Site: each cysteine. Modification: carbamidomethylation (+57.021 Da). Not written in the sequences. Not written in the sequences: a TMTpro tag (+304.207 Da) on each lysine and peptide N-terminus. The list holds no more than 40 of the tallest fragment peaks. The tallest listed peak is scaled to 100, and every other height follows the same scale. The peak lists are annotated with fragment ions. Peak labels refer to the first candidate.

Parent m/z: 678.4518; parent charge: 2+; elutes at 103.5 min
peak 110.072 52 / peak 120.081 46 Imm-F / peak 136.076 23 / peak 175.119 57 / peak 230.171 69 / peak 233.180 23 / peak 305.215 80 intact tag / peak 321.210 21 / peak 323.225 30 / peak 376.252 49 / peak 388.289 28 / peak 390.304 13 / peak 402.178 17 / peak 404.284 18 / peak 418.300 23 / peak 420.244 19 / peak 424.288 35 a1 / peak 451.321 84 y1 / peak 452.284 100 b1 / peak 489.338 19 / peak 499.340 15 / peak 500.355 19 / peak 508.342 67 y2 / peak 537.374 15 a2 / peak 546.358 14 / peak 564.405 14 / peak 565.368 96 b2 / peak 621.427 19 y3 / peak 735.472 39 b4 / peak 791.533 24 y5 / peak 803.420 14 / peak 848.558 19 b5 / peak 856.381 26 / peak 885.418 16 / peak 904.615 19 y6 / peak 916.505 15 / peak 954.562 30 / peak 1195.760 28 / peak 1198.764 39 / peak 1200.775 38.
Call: FLIGLGK 0.95
Monoisotopic mass: 1354.8834 Da; Precursor mass error: +4.2 ppm; Explained intensity: 47%; Protein's organism: Homo sapiens

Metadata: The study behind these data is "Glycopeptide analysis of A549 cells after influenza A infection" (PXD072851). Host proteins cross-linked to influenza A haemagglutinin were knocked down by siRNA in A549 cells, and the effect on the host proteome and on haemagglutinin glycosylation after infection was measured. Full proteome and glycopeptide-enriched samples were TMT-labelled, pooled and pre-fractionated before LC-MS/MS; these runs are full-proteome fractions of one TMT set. Recorded for this sample: organism: Homo sapiens; influenza A virus; strain: A549; material: cells; fraction: F13. Digestion protease: trypsin. Spectra were acquired by HCD fragmentation.